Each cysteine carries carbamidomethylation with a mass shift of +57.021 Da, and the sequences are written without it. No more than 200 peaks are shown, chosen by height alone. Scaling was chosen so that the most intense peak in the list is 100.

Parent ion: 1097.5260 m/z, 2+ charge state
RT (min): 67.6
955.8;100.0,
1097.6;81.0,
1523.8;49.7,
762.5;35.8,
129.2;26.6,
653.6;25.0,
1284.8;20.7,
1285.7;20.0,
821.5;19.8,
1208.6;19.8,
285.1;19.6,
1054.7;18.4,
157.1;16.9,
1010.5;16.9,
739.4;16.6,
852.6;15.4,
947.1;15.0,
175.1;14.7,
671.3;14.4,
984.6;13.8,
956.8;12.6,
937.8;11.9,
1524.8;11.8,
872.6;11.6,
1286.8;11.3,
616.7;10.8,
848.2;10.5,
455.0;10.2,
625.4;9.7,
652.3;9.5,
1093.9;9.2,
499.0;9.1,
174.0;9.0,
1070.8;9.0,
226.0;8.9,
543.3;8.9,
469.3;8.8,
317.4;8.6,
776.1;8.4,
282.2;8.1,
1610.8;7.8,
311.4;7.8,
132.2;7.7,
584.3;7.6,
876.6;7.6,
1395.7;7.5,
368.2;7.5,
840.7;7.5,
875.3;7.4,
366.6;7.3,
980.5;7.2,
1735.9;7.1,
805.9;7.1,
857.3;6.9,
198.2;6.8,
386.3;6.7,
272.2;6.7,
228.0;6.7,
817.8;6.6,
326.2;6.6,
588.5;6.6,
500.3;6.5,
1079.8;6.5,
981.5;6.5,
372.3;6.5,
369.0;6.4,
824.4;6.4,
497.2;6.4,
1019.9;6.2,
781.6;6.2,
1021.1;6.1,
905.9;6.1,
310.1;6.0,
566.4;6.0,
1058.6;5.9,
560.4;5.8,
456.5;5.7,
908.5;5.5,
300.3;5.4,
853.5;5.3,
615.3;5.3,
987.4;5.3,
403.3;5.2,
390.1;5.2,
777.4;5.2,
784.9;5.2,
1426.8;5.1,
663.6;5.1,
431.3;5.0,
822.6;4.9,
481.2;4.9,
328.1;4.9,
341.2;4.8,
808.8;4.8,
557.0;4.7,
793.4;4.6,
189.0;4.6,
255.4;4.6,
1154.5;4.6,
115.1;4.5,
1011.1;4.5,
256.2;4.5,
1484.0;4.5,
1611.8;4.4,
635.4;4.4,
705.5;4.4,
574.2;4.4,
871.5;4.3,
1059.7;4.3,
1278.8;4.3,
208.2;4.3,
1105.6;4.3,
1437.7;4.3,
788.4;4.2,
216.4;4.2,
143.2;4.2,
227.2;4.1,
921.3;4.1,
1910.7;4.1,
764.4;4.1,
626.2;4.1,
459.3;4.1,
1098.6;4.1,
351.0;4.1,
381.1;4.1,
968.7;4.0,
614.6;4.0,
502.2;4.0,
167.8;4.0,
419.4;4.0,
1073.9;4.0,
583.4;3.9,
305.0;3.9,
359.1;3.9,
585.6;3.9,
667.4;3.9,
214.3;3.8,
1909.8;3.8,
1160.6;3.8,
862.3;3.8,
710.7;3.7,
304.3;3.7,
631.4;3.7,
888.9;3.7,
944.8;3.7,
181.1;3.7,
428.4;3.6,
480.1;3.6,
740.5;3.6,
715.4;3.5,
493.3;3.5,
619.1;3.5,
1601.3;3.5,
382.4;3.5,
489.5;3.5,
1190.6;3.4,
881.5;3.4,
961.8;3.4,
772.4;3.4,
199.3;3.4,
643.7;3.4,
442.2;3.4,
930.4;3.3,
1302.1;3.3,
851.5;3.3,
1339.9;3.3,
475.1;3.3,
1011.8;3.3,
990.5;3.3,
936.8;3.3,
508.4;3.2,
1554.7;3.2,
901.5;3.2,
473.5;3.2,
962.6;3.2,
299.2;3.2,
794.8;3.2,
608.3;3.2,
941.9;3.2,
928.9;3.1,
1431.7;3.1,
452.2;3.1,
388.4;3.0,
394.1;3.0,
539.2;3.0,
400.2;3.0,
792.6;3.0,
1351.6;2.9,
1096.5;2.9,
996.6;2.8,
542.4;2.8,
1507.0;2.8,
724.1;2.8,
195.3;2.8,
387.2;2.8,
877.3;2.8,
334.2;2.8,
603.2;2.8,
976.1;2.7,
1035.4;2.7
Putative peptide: GVQPTTSPSMDIQISSNFER
Chance of being right: 99%
Monoisotopic mass: 2193.0372 Da; Mass error: +0.1 ppm; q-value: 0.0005; Residues the ladder does not order: G1-V2, P4-T6, P8-M10, D11-I12, S16-F18
Fragment ions:
129.2 → a2
157.1 → b2
175.1 → y1
285.1 → b3
304.3 → y2
584.3 → b6
652.3 → y5
671.3 → b7
739.4 → y6
762.5 → y13^2
852.6 → y7
853.5 → y7 iso1
955.8 → y17^2
980.5 → y8
1010.5 → y18-18^2
1190.6 → y10-18
1208.6 → y10
1437.7 → b14-18
1523.8 → y13
1524.8 → y13 iso1
1610.8 → y14
1909.8 → y17
1910.7 → y17 iso1

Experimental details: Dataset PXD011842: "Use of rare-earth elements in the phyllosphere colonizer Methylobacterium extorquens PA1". The biological source of the sample is Methylorubrum extorquens PA1. The proteins underwent trypsin digestion. Spectra were recorded on Orbitrap Fusion using HCD fragmentation. MS2 resolution: low (0.5 m/z tolerance).